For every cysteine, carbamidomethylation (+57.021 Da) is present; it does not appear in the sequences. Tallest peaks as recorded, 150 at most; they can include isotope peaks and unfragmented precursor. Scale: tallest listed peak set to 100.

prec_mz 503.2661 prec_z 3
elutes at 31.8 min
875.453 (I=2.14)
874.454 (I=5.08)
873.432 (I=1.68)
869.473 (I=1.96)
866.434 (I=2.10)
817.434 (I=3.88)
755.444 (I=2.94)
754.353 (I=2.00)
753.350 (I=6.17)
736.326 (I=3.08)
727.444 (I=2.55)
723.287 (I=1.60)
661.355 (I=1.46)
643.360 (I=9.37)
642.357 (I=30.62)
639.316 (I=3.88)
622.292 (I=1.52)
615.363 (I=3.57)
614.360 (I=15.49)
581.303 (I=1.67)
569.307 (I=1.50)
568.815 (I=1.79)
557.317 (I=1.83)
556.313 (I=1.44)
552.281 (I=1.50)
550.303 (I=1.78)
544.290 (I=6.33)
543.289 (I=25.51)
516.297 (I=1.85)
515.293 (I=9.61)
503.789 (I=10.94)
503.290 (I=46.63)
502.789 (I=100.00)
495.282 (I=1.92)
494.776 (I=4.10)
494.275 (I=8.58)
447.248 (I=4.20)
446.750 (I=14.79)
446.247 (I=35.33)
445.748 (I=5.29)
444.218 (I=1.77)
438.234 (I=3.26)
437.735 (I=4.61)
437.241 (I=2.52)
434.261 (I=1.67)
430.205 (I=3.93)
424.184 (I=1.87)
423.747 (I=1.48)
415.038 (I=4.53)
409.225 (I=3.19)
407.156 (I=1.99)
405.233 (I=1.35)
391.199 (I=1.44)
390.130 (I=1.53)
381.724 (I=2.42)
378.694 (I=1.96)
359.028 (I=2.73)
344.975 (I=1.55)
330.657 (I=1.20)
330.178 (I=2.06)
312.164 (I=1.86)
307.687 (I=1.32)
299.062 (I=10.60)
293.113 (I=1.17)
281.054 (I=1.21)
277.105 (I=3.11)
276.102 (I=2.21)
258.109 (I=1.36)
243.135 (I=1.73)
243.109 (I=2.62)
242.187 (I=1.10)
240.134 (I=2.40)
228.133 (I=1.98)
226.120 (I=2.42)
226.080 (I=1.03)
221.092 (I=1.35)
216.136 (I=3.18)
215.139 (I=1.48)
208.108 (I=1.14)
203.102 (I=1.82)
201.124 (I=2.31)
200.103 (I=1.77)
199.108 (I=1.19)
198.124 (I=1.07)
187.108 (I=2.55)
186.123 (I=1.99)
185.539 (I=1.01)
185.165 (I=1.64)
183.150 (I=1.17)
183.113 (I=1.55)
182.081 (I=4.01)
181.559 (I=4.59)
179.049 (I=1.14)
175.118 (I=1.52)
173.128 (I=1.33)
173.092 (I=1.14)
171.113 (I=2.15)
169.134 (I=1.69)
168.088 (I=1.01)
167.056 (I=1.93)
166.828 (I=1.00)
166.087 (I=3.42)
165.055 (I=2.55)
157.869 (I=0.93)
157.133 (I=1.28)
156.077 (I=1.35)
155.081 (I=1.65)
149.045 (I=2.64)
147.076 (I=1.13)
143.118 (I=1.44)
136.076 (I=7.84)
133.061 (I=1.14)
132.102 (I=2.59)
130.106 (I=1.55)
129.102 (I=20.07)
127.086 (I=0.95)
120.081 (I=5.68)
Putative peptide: REGSLVINSKNQY
Match confidence: very high
PTMs: none | Formula: C64H106N20O22 | Theoretical neutral mass: 1506.7791 Da | Mass error: -1.7 ppm | Cleavages seen: 8 of 12 | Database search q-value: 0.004 | Precursor neutral mass: 1506.776 Da | Order taken from the database: R1-S4, N11-Q12
Peaks accounted for: immonium Y (136.076); y1 (182.081); y2-NH3 (293.113); int(NSK) (330.178); y3-NH3 (407.156); y3 (424.184); b4 (430.205); int(NSKN) (444.218); a5 (515.293); a5 M+1 (516.297); b5 (543.289); b5 M+1 (544.290); y4 (552.281); a6 (614.360); a6 M+1 (615.363); y5-NH3 (622.292); y5 (639.316); b6 (642.357); b6 M+1 (643.360); a7 (727.444); y6-NH3 (736.326); y6 (753.350); y6 M+1 (754.353); b7 (755.444); y7 (866.434); b8 (869.473)

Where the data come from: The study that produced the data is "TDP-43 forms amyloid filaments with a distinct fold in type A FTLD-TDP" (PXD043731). The biological material was derived from Homo sapiens. Proteins were proteolysed with chymotrypsin. Acquisition details: instrument Orbitrap Eclipse, fragmentation HCD.